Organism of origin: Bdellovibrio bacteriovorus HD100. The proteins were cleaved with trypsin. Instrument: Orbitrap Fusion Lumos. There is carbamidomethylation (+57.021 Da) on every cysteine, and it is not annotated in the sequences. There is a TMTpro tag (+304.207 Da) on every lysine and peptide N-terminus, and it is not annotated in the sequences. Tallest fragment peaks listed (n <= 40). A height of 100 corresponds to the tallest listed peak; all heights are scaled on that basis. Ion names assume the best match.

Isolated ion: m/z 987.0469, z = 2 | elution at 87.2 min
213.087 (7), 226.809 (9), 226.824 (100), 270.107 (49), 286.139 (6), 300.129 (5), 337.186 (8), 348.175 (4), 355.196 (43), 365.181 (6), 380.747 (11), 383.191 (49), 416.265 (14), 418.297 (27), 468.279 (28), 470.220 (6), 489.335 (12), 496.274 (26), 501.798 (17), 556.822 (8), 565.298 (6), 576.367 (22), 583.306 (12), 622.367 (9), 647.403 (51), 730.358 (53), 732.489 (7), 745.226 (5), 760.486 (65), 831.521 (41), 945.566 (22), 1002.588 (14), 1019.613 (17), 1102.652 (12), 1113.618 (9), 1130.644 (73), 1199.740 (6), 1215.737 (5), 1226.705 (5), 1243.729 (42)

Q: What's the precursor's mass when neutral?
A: 1972.079 Da, found by subtracting 1.00728 from the m/z and multiplying the difference by 2.

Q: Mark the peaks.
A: y3+ +LSE 348.175; y7+ 730.358; b1+ +I 418.297; b2+ +A 489.335; b3+ +S 576.367; b4+ +A 647.403; b5+ +I 760.486; b6+ +A 831.521; b7+ +N 945.566; b8+ +G 1002.588; b9+ +Q 1130.644; b10+ +I 1243.729; b9-NH3+ 1113.618; b10-NH3+ 1226.705; a5+ 732.489; a9+ 1102.652; a10+ 1215.737; PD internal 213.087; PDG internal 270.107; DGL internal 286.139; NGQ internal 300.129; IPDG internal 383.191; PDGLL internal 496.274; PDGLLS internal 583.306

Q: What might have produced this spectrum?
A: IASAIANGQIPDGLLSE
Confidence in the match: 99%

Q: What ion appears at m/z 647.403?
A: m/z 647.403 is due to b4+, that is, the first 4 residues (IASA), charge 1+.

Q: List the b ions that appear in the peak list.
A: b1, b2, b3, b4, b5, b6, b7, b8, b9 and b10.